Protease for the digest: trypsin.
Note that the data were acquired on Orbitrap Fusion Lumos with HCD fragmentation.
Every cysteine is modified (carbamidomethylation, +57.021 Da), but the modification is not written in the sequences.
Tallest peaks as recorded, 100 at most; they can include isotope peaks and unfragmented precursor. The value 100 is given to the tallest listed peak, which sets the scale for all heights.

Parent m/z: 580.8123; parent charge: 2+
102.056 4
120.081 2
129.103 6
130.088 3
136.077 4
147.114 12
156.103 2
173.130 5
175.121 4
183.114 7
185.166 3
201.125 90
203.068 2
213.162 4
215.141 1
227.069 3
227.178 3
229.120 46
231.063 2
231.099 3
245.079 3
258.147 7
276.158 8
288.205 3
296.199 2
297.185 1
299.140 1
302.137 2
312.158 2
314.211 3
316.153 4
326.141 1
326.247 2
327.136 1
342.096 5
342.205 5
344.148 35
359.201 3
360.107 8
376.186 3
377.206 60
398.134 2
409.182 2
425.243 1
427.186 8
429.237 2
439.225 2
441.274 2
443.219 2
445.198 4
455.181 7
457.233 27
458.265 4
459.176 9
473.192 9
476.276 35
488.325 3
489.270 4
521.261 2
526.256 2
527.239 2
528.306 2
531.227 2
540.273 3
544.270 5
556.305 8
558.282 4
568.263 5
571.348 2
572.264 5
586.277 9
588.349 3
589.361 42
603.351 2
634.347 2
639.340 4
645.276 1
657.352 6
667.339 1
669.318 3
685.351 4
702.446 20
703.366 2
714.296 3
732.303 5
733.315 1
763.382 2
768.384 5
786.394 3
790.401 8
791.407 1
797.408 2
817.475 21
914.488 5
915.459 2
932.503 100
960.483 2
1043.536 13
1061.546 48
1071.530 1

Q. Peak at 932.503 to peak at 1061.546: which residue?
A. The two peaks differ by 129.043; this matches glutamate (E), residue mass 129.043.

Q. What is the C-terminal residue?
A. K, lysine.

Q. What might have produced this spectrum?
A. VEDDILVTEK, 0.99

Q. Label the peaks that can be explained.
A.
932.503  y8
201.125  a2
377.206  y3
1061.546  y9
229.120  b2
589.361  y5
476.276  y4
344.148  b3
457.233  internal DDIL
817.475  y7
702.446  y6
1043.536  y9-H2O
147.114  y1
473.192  internal EDDI
459.176  b4
276.158  y2
360.107  internal EDD
258.147  y2-H2O
129.103  y1-H2O
657.352  a6
342.205  internal DIL
342.096  internal EDD-H2O
914.488  y8-H2O
544.270  a5
572.264  b5
316.153  a3
685.351  b6
213.162  internal LV
458.265  y4-H2O
102.056  immonium E
227.178  internal IL
130.088  y1-NH3
231.099  internal TE
314.211  internal LVT
227.069  internal ED-H2O
245.079  internal ED
185.166  internal LV-CO
441.274  internal DILV
571.348  y5-H2O
296.199  internal LVT-H2O
231.063  internal DD
203.068  internal DD-CO
326.247  internal ILV
667.339  b6-H2O
326.141  b3-H2O
Probable second peptide in the scan: SIYYITGESK [z=2] - y5 521.261, y6 634.347, y7 797.408, y8 960.483